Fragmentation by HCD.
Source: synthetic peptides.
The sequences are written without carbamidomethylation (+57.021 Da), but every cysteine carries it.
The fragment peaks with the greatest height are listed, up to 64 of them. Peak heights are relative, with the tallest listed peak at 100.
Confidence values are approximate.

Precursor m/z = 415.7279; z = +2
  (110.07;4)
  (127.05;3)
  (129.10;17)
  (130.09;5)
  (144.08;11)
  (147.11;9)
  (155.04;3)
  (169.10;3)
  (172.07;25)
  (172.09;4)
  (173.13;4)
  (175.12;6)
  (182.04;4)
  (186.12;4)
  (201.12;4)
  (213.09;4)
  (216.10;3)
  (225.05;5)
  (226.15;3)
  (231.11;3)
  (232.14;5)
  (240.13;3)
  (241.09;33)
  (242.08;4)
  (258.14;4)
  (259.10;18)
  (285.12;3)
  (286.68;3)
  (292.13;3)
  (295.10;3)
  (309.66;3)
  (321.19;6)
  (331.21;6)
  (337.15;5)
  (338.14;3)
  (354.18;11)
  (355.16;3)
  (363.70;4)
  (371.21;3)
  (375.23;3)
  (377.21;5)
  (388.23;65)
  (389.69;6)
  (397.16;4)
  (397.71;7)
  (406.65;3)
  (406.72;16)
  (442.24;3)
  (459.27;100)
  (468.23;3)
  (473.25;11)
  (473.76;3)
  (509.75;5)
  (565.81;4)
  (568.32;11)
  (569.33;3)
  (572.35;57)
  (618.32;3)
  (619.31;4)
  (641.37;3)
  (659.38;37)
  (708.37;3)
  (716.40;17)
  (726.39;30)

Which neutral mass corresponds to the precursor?
It is 829.441 Da, since (m/z − 1.00728) × 2 gives that value.

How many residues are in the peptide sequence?
Residues: 9.

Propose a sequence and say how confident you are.
NGSLAGGVR [0.99]

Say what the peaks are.
a(2) = 144.08 | b(2)-NH3 = 155.04 | b(2) = 172.07 | int(SL-CO) = 173.13 | y(1) = 175.12 | int(SL) = 201.12 | a(3) = 231.11 | int(GSL-H2O) = 240.13 | b(3)-H2O = 241.09 | b(3)-NH3 = 242.08 | int(GSL) = 258.14 | b(3) = 259.10 | y(6) 2+ = 286.68 | y(7)-H2O 2+ = 321.19 | y(3) = 331.21 | b(4)-H2O = 354.18 | b(4)-NH3 = 355.16 | y(4)-NH3 = 371.21 | y(4) = 388.23 | parent-H2O 2+ = 406.72 | y(5)-NH3 = 442.24 | y(5) = 459.27 | y(6) = 572.35 | y(7)-H2O = 641.37 | y(7) = 659.38 | y(8) = 716.40